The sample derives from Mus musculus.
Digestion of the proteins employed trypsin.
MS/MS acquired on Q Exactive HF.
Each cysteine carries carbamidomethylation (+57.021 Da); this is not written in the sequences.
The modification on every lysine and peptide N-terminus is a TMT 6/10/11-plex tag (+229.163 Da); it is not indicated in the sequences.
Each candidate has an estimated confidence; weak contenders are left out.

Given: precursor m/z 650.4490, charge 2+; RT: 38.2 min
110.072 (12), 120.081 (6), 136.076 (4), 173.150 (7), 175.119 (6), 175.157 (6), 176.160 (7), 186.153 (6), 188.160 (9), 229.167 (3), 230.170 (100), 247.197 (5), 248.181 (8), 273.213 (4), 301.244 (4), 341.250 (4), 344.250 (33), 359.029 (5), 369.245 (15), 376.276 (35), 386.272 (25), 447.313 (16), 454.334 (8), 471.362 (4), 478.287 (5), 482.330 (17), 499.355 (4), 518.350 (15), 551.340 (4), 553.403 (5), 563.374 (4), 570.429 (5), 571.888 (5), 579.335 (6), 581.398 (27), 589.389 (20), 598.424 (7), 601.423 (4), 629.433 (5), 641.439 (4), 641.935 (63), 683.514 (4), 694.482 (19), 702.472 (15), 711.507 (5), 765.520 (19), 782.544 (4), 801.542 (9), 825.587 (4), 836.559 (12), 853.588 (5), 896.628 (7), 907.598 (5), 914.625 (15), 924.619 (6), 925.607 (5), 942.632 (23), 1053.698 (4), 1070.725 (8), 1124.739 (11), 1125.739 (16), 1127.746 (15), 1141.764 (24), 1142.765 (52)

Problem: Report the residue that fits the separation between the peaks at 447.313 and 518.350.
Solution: The distance between the peaks is 71.037, which fits the residue mass of alanine (A), 71.037.

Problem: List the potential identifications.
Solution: RLVIAAAK - 0.95

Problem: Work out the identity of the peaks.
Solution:
| m/z | ion |
|---|---|
| 230.170 | tag ion |
| 376.276 | y1 |
| 386.272 | b1 |
| 447.313 | y2 |
| 471.362 | a2 |
| 482.330 | b2-NH3 |
| 499.355 | b2 |
| 518.350 | y3 |
| 570.429 | a3 |
| 581.398 | b3-NH3 |
| 589.389 | y4 |
| 598.424 | b3 |
| 641.439 | p-H2O^2 |
| 641.935 | p-NH3^2 |
| 683.514 | a4 |
| 694.482 | b4-NH3 |
| 702.472 | y5 |
| 711.507 | b4 |
| 765.520 | b5-NH3 |
| 782.544 | b5 |
| 801.542 | y6 |
| 825.587 | a6 |
| 836.559 | b6-NH3 |
| 853.588 | b6 |
| 896.628 | a7 |
| 907.598 | b7-NH3 |
| 914.625 | y7 |
| 924.619 | b7 |

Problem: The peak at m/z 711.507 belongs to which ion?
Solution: The ion at m/z 711.507 is b4, corresponding to the first 4 residues (RLVI), charge 1+.

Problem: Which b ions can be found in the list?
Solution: b1, b2, b3, b4, b5, b6 and b7.

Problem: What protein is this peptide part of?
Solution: Titin (Ttn, A2ASS6), residues 2681 to 2688; number of other genes with the same peptide: 1.